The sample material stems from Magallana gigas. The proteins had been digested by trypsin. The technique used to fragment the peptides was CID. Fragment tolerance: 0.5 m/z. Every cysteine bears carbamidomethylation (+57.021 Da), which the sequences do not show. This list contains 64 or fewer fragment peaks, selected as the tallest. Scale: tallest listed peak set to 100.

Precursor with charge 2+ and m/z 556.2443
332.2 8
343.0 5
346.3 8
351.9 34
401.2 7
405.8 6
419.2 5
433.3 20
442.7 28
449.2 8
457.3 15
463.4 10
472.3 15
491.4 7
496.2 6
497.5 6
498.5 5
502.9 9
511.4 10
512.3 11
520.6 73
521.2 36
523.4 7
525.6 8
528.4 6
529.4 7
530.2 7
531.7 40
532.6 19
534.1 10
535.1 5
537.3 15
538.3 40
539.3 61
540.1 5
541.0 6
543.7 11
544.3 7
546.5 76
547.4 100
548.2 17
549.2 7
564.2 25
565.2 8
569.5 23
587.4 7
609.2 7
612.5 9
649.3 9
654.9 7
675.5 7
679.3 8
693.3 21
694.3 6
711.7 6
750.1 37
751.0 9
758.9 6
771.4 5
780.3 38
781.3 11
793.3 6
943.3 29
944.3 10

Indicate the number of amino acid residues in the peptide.
10 residues.

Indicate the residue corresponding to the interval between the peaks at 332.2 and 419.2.
The spacing comes out at 87.0. That corresponds to serine (S), residue mass 87.0.

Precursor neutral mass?
(m/z − 1.00728) × 2 = 1110.474 Da.

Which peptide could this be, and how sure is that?
APYSEMSGNR - 99%

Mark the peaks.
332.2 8 b3
343.0 5 unassigned
346.3 8 y3
351.9 34 unassigned
401.2 7 b4-H2O
405.8 6 unassigned
419.2 5 b4
433.3 20 y4
442.7 28 unassigned
449.2 8 unassigned
457.3 15 unassigned
463.4 10 unassigned
472.3 15 y8++
491.4 7 unassigned
496.2 6 unassigned
497.5 6 unassigned
498.5 5 unassigned
502.9 9 unassigned
511.4 10 unassigned
512.3 11 unassigned
520.6 73 unassigned
521.2 36 unassigned
523.4 7 unassigned
525.6 8 unassigned
528.4 6 unassigned
529.4 7 unassigned
530.2 7 unassigned
531.7 40 unassigned
532.6 19 unassigned
534.1 10 unassigned
535.1 5 unassigned
537.3 15 unassigned
538.3 40 unassigned
539.3 61 unassigned
540.1 5 unassigned
541.0 6 unassigned
543.7 11 unassigned
544.3 7 unassigned
546.5 76 unassigned
547.4 100 precursor-H2O++
548.2 17 unassigned
549.2 7 unassigned
564.2 25 y5
565.2 8 y5 isotope
569.5 23 unassigned
587.4 7 unassigned
609.2 7 unassigned
612.5 9 unassigned
649.3 9 unassigned
654.9 7 unassigned
675.5 7 unassigned
679.3 8 b6
693.3 21 y6
694.3 6 y6 isotope
711.7 6 unassigned
750.1 37 unassigned
751.0 9 unassigned
758.9 6 unassigned
771.4 5 unassigned
780.3 38 y7
781.3 11 y7 isotope
793.3 6 unassigned
943.3 29 y8
944.3 10 y8 isotope

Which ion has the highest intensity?
That's precursor-H2O++ at m/z 547.4, in other words the whole peptide after loss of water.

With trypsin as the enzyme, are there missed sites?
There are none.

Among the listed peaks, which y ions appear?
y3, y4, y5, y6, y7 and y8.